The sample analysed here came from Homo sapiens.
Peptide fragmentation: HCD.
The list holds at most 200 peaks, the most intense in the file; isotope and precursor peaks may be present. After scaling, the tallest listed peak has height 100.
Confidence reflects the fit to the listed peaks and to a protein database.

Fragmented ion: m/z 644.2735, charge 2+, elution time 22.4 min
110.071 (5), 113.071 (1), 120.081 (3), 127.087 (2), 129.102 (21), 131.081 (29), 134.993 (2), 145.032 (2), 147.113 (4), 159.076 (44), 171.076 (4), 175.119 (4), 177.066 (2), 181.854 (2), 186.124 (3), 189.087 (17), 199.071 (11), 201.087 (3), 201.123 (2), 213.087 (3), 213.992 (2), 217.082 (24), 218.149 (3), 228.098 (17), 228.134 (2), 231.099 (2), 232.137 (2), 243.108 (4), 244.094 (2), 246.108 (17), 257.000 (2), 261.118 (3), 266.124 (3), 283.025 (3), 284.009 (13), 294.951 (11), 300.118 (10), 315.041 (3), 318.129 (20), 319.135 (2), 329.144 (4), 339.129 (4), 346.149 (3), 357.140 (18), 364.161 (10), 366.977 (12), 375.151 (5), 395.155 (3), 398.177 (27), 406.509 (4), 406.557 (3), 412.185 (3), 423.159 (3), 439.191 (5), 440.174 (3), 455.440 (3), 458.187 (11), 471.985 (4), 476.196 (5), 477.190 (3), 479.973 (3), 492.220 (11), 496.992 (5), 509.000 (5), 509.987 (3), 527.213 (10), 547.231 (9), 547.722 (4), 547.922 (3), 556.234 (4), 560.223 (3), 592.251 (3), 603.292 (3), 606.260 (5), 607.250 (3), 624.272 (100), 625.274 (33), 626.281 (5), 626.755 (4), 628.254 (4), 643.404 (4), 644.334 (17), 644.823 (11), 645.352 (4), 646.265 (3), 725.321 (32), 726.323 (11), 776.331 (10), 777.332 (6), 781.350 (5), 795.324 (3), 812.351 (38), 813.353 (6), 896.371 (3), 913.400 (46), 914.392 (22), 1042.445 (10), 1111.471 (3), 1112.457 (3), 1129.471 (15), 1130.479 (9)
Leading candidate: SASETSTPEHQGG (prob. 99%)
Elemental formula: C50H78N16O24; Share of listed intensity explained: 70%; Backbone bonds with an ion: 8 of 12; Order not shown by the fragments: S1-A2, P8-E9, Q11-G13
Fragment annotation: y6 624.27; y9 913.40; b2 159.08; y8 812.35; y6 iso1 625.27; y7 725.32; a2 131.08; y4 398.18; internal-SE 217.08; internal-SET 318.13; b4-H2O 357.14; b3 246.11; internal-TS 189.09; b3-H2O 228.10; y11 1129.47; b5-H2O 458.19; internal-SE-H2O 199.07; internal-PEHQ 492.22; y7 iso1 726.32; y10 1042.45; internal-PEH 364.16; internal-SET-H2O 300.12; y11 iso1 1130.48; y8 iso1 813.35; b5 476.20; y6-H2O 606.26; H immonium 110.07; b4 375.15; y6 iso2 626.28; y11-H2O²⁺ 556.23; internal-TS-H2O 171.08; y3-H2O 243.11; y3 261.12; internal-ET-H2O 213.09; y9-NH3 896.37; y6-NH3 607.25; y11-NH3 1112.46; internal-HQ 266.12; y11-H2O 1111.47; y12-NH3²⁺ 592.25; b7-H2O 646.27; y8-NH3 795.32; internal-PEH-H2O 346.15; y3-NH3 244.09; internal-SET iso1 319.14; internal-ET 231.10